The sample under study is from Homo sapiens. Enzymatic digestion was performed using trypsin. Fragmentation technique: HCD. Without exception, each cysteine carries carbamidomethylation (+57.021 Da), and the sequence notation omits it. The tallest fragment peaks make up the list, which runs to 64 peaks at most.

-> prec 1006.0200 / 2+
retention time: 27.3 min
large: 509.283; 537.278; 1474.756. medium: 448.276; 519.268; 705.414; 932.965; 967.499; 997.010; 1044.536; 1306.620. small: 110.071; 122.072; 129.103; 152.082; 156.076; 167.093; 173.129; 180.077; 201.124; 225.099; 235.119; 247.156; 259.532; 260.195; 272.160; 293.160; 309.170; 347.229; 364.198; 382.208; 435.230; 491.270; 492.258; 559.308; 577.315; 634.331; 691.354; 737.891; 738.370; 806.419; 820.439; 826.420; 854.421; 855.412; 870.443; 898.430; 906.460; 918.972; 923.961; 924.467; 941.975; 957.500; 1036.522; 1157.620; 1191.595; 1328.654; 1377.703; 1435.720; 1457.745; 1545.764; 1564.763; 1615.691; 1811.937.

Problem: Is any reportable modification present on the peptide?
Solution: Modifications to report: none.

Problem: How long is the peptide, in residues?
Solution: The peptide has 19 residues.

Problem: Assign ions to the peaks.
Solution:
- b6, 537.278
- y13, 1474.756
- a6, 509.283
- y6, 705.414
- b6-18, 519.268
- parent-18^2, 997.010
- b13, 1306.620
- y4, 448.276
- b18^2, 932.965
- y9, 1044.536
- b10, 967.499
- y5, 577.315
- b9, 854.421
- y3, 347.229
- Imm-H, 110.071
- y10, 1157.620
- y8, 957.500
- y5-18, 559.308
- y7, 820.439
- y16^2, 870.443
- b3, 272.160
- b18-18^2 isotope, 924.467
- a2, 173.129
- b18-18^2, 923.961
- y13-17, 1457.745
- b5-18, 382.208
- b8, 691.354
- internal HP, 235.119
- y12, 1377.703
- b2, 201.124
- b12, 1191.595
- y14^2, 806.419
- b15-18, 1545.764
- a9, 826.420
- b7, 634.331
- b11-18, 1036.522
- internal SH, 225.099
- y2, 260.195
- y1-18, 129.103

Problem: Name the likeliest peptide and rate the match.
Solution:
1. SLAAGHPGYISHDKETSIK (high)